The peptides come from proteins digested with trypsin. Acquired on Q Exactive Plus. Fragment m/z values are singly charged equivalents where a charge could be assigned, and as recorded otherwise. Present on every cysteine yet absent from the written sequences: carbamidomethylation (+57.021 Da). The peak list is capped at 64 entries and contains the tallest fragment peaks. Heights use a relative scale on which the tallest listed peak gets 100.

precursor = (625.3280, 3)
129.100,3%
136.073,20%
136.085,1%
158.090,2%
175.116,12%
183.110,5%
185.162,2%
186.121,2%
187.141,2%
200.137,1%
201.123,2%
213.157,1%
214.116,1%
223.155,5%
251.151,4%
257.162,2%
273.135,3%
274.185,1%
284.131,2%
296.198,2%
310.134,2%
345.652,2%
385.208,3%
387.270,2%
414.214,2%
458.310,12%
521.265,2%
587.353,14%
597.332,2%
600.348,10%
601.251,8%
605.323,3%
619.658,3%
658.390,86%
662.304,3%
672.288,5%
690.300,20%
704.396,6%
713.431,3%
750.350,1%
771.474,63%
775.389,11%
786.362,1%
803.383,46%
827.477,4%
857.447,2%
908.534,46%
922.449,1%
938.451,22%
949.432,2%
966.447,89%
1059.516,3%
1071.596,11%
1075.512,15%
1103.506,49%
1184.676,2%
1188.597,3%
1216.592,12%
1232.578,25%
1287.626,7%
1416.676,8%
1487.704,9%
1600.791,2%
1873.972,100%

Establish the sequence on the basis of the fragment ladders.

The precursor sits at m/z 625.3280 with charge 3+, so the neutral mass is 1872.962 Da.

Reading the y ions from the C-terminus, with water plus a proton (19.018) as the start:
y1 175.116: +156.098 = R
y2 274.185: +99.069 = V
y3 387.270: +113.085 = L/I
y4 458.310: +71.040 = A
y5 587.353: +129.043 = E
y6 658.390: +71.037 = A
y7 771.474: +113.084 = L/I
y8 908.534: +137.060 = H
y9 1071.596: +163.062 = Y
y10 1184.676: +113.080 = L/I
Whole peptide (MH+) minus the last y ion: 689.29 = a stretch of undetermined residues

Starting from a proton (1.007), the b series reads from the N-terminus:
b(n) 690.300: +689.293 = a stretch of undetermined residues
b(n) 803.383: +113.083 = L/I
b(n) 966.447: +163.064 = Y
b(n) 1103.506: +137.059 = H
b(n) 1216.592: +113.086 = L/I
b(n) 1287.626: +71.034 = A
b(n) 1416.676: +129.050 = E
b(n) 1487.704: +71.028 = A
b(n) 1600.791: +113.087 = L/I
Delta (MH+ - H2O - last b): 255.17 = a gap that could be R + V

So far the sequence reads [689.293 Da]LYHLAEALVR, with masses in place of the unread parts. Each L may be isoleucine.

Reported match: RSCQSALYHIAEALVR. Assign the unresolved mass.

Gap 689.293 -> RSC[Carbamidomethyl]QSA (689.292)
The peptide's calculated mass is 1872.963 Da.

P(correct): 0.99
Peak annotations:
136.073 Imm-Y
158.090 y1-NH3
175.116 y1
185.162 internal LV-CO
213.157 internal LV
223.155 internal HI-CO
251.151 internal HI
257.162 y2-NH3
274.185 y2
310.134 b5++
345.652 b6++
385.208 internal IAEA
387.270 y3
414.214 internal LYH
458.310 y4
587.353 y5
601.251 b5-H2O
619.658 prec-NH3+++
658.390 y6
662.304 a6
672.288 b6-H2O
690.300 b6
771.474 y7
775.389 a7
786.362 b7-NH3
803.383 b7
908.534 y8
938.451 a8
966.447 b8
1071.596 y9
1075.512 a9
1103.506 b9
1184.676 y10
1188.597 a10
1216.592 b10
1287.626 b11
1416.676 b12
1487.704 b13
1600.791 b14
1873.972 prec